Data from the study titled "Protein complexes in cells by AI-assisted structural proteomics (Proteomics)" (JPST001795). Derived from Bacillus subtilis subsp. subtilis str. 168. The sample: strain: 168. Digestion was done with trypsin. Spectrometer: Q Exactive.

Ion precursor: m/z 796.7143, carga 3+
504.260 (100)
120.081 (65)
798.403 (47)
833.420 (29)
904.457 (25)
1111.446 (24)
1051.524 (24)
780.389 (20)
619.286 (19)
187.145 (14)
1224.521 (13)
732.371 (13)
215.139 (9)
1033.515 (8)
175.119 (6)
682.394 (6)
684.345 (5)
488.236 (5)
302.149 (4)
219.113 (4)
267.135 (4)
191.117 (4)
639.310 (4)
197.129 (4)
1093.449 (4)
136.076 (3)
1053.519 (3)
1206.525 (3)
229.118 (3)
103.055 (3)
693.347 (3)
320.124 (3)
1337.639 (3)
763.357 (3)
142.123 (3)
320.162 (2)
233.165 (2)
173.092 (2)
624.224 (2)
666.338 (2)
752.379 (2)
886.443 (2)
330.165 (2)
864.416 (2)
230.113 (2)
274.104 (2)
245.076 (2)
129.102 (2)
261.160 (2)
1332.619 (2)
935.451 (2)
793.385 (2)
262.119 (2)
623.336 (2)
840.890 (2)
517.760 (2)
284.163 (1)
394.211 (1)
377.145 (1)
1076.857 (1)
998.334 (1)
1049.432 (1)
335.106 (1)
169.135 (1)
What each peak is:
| m/z | ion |
|---|---|
| 175.12 | y1 +R |
| 504.26 | y4 +PMT |
| 619.29 | y5 +D |
| 732.37 | y6 +L |
| 833.42 | y7 +T |
| 904.46 | y8 +A |
| 1051.52 | y9 +F |
| 215.14 | b2 +LT |
| 488.24 | b5 +SAD |
| 1111.45 | b10 |
| 1224.52 | b11 +L |
| 886.44 | y8-H2O |
| 1033.52 | y9-H2O |
| 752.38 | y13-H2O++ |
| 197.13 | b2-H2O |
| 284.16 | b3-H2O |
| 1206.53 | b11-H2O |
| 187.15 | a2 |
| 173.09 | int AT |
| 191.12 | int FA-CO |
| 219.11 | int FA |
| 229.12 | int DL |
| 233.17 | int LF-CO |
| 245.08 | int ED |
| 261.16 | int LF |
| 274.10 | int SAD |
| 302.15 | int FAT-H2O |
| 320.16 | int FAT |
| 330.17 | int TLD |
| 120.08 | immonium F |
| 136.08 | immonium Y |
Leading candidate: LTSADSYEEDLLFATLDPMTR - 0.99
Modified residues: none
Chemical formula: C104H162N24O38S
Matched intensity: 74%
Bonds covered: 11 of 20
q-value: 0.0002
Protein: GTPase HflX (hflX, P94478)
Protein positions: 220-240
Organism: Bacillus subtilis
Observed mass: 2387.121 Da
Residues the ladder does not order: L1-T2, S3-D5, S6-D10, P18-T20